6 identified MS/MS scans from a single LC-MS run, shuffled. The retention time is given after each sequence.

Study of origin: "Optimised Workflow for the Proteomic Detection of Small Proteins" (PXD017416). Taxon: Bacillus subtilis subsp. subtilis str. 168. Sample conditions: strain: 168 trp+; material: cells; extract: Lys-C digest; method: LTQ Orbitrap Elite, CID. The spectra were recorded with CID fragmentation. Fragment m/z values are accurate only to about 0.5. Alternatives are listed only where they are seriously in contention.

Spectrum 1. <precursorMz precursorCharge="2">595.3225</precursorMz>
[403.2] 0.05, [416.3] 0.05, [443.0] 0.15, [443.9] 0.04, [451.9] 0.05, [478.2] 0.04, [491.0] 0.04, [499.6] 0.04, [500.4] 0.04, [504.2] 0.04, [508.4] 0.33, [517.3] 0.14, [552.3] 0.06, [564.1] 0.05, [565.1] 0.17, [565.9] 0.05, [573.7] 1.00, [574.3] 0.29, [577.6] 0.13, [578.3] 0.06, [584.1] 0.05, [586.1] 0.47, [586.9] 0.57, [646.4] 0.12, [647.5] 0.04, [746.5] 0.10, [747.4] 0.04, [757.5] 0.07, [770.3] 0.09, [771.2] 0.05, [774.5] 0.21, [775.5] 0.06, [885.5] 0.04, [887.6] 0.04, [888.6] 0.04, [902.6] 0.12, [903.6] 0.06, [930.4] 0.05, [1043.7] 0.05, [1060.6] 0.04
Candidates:
1) [+43.0058]-MIQQETRLK (85%)
Explained peaks: 517.3 -> y4, 646.4 -> y5, 774.5 -> y6, 902.6 -> y7, 451.9 -> y7^2+, 508.4 -> y8^2+, 930.4 -> b7, 1043.7 -> b8, 885.5 -> y7-NH3, 443.0 -> y7-H2O^2+, 586.1 -> precursor-H2O^2+, 647.5 -> y5 isotope, 775.5 -> y6 isotope, 903.6 -> y7 isotope
Elution time: 52.3 minutes

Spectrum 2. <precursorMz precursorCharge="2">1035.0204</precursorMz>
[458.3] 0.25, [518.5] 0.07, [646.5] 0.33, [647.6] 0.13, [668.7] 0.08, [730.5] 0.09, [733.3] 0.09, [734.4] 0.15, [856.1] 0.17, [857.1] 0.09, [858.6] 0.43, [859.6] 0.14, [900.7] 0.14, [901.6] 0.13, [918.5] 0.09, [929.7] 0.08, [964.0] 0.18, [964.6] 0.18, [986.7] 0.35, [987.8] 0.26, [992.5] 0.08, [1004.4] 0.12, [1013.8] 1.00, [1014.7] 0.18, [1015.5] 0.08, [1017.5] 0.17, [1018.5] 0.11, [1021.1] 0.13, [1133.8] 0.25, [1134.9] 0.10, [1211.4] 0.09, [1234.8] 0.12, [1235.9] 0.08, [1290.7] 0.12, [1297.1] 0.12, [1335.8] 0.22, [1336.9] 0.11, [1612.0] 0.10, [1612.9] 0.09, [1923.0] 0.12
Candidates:
1) [+43.0058]-VTDVFETTFGAPDMRLVK (90%)
Explained peaks: 646.5 -> y5, 858.6 -> y7, 929.7 -> y8, 986.7 -> y9, 1133.8 -> y10, 1234.8 -> y11, 1335.8 -> y12, 668.7 -> y12^2+, 1612.0 -> y14, 964.0 -> y17^2+, 458.3 -> b4, 734.4 -> b6, 1923.0 -> b17, 918.5 -> b8-H2O, 1290.7 -> b12-H2O, 856.1 -> y15^2+ or b15^2+, 647.6 -> y5 isotope, 859.6 -> y7 isotope, 987.8 -> y9 isotope, 1134.9 -> y10 isotope, 1235.9 -> y11 isotope, 1336.9 -> y12 isotope, 1612.9 -> y14 isotope
Elution time: 146.4 minutes

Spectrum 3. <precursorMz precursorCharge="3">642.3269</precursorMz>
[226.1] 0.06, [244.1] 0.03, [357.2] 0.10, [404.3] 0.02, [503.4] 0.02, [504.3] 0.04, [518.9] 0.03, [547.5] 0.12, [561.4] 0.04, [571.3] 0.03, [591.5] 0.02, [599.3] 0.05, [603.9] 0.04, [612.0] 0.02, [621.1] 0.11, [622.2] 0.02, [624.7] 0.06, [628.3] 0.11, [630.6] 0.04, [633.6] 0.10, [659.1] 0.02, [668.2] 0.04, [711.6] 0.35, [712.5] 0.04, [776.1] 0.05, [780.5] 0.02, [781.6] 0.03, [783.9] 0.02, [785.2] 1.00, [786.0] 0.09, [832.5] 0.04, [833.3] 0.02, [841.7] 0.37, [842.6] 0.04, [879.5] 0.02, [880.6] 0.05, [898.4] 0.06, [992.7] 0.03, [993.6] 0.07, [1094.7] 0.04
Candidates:
1) [+43.0058]-SLLFSQLGGAFNHEHPK (85%)
Explained peaks: 518.9 -> y9^2+, 547.5 -> y10^2+, 603.9 -> y11^2+, 711.6 -> y13^2+, 785.2 -> y14^2+, 357.2 -> b3, 504.3 -> b4, 591.5 -> b5, 841.7 -> y15^2+ or b15^2+
Elution time: 107.2 minutes

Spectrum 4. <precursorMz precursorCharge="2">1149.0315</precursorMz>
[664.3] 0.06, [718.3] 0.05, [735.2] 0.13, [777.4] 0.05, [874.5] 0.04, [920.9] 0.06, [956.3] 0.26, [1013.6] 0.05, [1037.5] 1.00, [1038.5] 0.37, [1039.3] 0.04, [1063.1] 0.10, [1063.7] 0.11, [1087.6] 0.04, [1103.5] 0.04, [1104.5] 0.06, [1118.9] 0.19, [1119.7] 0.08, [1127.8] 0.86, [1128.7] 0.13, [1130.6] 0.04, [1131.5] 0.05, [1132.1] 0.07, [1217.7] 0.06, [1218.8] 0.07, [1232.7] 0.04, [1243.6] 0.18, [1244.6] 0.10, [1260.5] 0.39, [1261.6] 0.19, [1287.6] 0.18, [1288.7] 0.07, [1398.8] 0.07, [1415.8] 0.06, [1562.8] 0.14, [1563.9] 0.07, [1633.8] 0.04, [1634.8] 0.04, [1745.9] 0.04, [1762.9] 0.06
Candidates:
1) [+43.0058]-EVDANYFQHIPYLEQEMK (85%)
Explained peaks: 664.3 -> y5, 777.4 -> y6, 1037.5 -> y8, 1287.6 -> y10, 1415.8 -> y11, 1562.8 -> y12, 956.3 -> y15^2+, 1013.6 -> y16^2+, 1063.1 -> y17^2+, 735.2 -> b6, 1260.5 -> b10, 1633.8 -> b13, 1762.9 -> b14, 718.3 -> b6-NH3, 1130.6 -> b9-NH3, 1243.6 -> b10-NH3, 1745.9 -> b14-NH3, 1232.7 -> a10, 1038.5 -> y8 isotope, 1244.6 -> b10-NH3 isotope, 1261.6 -> b10 isotope, 1288.7 -> y10 isotope, 1563.9 -> y12 isotope, 1634.8 -> b13 isotope
Elution time: 128.6 minutes

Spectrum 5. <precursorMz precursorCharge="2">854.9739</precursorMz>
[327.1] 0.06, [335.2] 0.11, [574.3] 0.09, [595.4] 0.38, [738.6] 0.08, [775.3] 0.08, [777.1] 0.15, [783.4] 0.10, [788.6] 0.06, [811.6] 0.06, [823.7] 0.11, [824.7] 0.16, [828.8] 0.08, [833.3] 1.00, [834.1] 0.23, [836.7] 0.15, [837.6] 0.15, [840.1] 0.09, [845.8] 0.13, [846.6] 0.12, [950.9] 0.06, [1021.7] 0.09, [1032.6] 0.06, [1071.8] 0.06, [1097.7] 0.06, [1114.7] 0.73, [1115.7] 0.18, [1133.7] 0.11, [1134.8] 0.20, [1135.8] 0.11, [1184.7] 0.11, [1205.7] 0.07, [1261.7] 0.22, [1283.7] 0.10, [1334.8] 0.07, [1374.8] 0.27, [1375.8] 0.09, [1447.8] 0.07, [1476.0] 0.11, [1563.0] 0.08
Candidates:
1) [+43.0058]-IGIVVGRFNDFITSK (85%)
Explained peaks: 335.2 -> y3, 595.4 -> y5, 1184.7 -> y10, 1283.7 -> y11, 777.1 -> y14^2+, 327.1 -> b3, 738.6 -> b7, 1114.7 -> b10, 1261.7 -> b11, 1374.8 -> b12, 1476.0 -> b13, 1563.0 -> b14, 1097.7 -> b10-NH3, 1447.8 -> a13, 1115.7 -> b10 isotope, 1375.8 -> b12 isotope
Elution time: 145.9 minutes

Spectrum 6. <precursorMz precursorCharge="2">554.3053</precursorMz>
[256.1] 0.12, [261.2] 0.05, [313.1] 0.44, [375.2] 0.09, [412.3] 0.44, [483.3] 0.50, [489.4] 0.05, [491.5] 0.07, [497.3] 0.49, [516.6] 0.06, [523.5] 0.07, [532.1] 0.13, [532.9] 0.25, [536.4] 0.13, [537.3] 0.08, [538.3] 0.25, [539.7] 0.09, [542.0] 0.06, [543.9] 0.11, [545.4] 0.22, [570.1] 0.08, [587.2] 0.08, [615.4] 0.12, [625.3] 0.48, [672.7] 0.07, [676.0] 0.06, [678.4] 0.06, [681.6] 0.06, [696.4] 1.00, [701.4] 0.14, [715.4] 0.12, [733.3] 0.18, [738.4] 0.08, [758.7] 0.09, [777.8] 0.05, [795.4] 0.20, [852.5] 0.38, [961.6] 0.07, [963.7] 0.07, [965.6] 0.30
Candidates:
1) [+43.0058]-VIGVASYDLK (90%)
Explained peaks: 375.2 -> y3, 538.3 -> y4, 625.3 -> y5, 696.4 -> y6, 795.4 -> y7, 852.5 -> y8, 965.6 -> y9, 256.1 -> b2, 412.3 -> b4, 483.3 -> b5, 733.3 -> b7, 961.6 -> b9, 678.4 -> y6-H2O, 715.4 -> b7-H2O, 313.1 -> b3 or y5^2+, 545.4 -> precursor-H2O^2+
Elution time: 108.0 minutes